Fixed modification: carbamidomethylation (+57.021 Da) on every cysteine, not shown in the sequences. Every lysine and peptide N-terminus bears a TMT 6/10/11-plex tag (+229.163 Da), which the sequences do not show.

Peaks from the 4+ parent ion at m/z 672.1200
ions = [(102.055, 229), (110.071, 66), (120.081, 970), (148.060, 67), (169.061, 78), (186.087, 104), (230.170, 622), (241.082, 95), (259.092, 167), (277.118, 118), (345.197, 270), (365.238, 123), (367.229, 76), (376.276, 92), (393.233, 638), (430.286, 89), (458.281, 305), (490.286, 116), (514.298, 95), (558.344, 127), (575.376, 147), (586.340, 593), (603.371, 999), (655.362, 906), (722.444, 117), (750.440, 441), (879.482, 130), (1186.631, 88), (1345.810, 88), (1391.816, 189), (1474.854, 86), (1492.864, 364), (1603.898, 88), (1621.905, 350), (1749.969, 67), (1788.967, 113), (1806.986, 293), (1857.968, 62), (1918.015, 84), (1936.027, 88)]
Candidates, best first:
- YPLFEGQETGKKETIEE, 99%
Chemical formula: C113[13C]12H196N23[15N]3O38
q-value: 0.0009
From protein: Glycine--tRNA ligase (GARS1, P41250)
Position in protein: 723-739
Species: Homo sapiens
Precursor neutral mass: 2684.451 Da
Assigned peaks: 102.055 (imm E) | 120.081 (imm F) | 148.060 (y1) | 186.087 (internal GQ) | 230.170 (intact tag) | 259.092 (y2-18) | 277.118 (internal FE) | 365.238 (a1) | 393.233 (b1) | 490.286 (b2) | 575.376 (a3) | 603.371 (b3) | 722.444 (a4) | 750.440 (b4) | 879.482 (b5) | 1391.816 (y8) | 1474.854 (y9-18) | 1492.864 (y9) | 1603.898 (y10-18) | 1621.905 (y10) | 1749.969 (y11) | 1788.967 (y12-18) | 1806.986 (y12) | 1918.015 (y13-18) | 1936.027 (y13)

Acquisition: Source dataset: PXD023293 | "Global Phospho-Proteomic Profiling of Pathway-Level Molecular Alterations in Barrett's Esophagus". The sample originates from Homo sapiens. Experimental condition: material: esophageal biopsy; multiplexed: Barrett's esophagus, paired adjacent normal and non-Barrett's control biopsies. Protease used: trypsin. Analysis was carried out on Q Exactive HF-X. Note that fragments of known charge are reported as if singly charged.